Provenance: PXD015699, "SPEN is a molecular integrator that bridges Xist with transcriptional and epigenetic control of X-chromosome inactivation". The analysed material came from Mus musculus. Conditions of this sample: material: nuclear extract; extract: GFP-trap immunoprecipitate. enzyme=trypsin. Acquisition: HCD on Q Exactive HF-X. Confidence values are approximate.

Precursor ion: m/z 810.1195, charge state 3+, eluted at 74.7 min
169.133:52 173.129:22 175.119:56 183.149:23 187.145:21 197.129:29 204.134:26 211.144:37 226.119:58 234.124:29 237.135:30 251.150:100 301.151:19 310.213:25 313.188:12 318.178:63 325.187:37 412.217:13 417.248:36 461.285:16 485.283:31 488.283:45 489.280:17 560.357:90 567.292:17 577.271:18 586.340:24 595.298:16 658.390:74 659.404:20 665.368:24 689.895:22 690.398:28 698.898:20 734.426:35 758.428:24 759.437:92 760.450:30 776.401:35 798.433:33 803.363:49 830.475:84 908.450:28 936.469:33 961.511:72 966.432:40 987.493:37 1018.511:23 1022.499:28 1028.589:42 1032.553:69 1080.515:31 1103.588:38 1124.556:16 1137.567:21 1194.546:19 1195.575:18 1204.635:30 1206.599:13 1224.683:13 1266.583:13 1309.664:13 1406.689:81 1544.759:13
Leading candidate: IHPLVPQVSGPVTAAMATGLAVNGK
Confidence: 99%
Could also be: none found
Mods: none; Explained intensity: 57%; Backbone bonds with an ion: 15 of 24; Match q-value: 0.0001; Protein: Chromodomain Y-like protein (Cdyl, Q9WTK2); Position in protein: 255-279; Measured neutral mass: 2427.337 Da; Stretches of unproven order: I1-H2, P3-L4, P6-G10, P11-V12, G19-L20, G24-K25
Fragment ions: 169.133: internal-VP-CO | 183.149: internal-PL-CO | 197.129: internal-VP | 204.134: y2 | 211.144: internal-PL | 226.119: internal-PQ | 251.150: b2 | 301.151: y3-NH3 | 310.213: internal-PLV | 318.178: y3 | 325.187: internal-VPQ | 412.217: internal-PQVS | 417.248: y4 | 461.285: b4 | 488.283: y5 | 560.357: b5 | 658.390: y7 | 689.895: b14-H2O++ | 690.398: b14-H2O++ isotope | 698.898: b14++ | 734.426: b15++ | 759.437: y8 | 830.475: y9 | 961.511: y10 | 1028.589: b10 | 1032.553: y11 | 1103.588: y12 | 1204.635: y13
Likely interfering peptide: YERQPEYLDATGGTLHPYQMEGLNWLR (4+, m/z 810.14): 175.119: y1 | 577.271: b4 | 758.428: y6 | 803.363: b6 | 966.432: b7 | 1018.511: y8 | 1194.546: b9 | 1406.689: y11